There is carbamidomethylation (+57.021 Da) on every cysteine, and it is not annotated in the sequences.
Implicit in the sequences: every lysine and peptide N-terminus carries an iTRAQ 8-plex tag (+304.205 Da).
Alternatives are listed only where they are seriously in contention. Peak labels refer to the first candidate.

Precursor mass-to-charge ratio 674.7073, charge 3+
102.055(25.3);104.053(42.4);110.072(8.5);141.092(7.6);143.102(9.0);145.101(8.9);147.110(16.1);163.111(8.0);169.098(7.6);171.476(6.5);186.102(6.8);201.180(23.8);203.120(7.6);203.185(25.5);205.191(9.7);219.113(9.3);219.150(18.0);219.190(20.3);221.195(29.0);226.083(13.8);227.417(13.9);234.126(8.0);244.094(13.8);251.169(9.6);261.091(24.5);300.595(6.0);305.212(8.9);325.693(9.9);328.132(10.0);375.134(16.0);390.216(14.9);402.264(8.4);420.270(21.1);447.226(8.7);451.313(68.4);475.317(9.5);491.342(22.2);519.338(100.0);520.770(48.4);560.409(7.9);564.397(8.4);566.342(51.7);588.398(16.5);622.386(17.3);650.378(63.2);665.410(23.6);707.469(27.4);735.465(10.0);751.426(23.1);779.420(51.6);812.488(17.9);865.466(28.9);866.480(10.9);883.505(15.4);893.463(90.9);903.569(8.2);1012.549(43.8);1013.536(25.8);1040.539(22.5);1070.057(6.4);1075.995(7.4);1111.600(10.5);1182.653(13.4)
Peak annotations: no assignments
Putative IDs: none found

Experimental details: In terms of species, the sample is from Capra hircus. Sample conditions: strain: Anhui white goat; material: ovary; itraq mix: prepubertal and pubertal ovaries. The sample was digested using trypsin. MS used: Q Exactive HF.